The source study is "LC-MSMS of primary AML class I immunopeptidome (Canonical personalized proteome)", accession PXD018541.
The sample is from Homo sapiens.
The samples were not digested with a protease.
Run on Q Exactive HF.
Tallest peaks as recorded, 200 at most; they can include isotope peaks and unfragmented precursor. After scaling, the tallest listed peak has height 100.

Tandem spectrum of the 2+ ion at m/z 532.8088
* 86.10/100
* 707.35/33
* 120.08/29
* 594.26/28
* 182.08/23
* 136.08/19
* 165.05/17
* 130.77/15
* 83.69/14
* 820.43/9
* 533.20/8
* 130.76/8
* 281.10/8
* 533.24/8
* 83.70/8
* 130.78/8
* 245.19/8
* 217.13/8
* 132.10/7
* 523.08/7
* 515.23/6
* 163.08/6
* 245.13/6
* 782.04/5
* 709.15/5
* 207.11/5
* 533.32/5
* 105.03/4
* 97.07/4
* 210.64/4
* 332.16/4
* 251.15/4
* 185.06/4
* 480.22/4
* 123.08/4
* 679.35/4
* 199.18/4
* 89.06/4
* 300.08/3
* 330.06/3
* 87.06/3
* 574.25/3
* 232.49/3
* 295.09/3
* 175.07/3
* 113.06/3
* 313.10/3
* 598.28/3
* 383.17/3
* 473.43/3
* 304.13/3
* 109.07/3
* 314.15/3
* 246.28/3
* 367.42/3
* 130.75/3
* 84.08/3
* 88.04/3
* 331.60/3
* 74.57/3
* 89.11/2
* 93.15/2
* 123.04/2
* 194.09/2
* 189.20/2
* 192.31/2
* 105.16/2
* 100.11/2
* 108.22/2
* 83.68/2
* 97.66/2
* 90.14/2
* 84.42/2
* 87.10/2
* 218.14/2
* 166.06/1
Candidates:
1. HIDNNILLI [0.99]
Elemental formula: C48H81N13O14
Share of listed intensity explained: 37%
Backbone bonds with an ion: 6 of 8
Protein: Transmembrane protein 131 (TMEM131, Q92545)
Protein's organism: Homo sapiens
Observed mass: 1063.603 Da
Order not shown by the fragments: H1-I2, D3-N4
Fragment annotation: 86.10 -> imm(L/I); 707.35 -> b6+; 594.26 -> b5+; 820.43 -> b7+; 245.19 -> y2+; 132.10 -> y1+; 251.15 -> b2+; 480.22 -> b4+; 679.35 -> a6+; 87.06 -> imm(N); 88.04 -> imm(D); 87.10 -> imm(L/I) iso1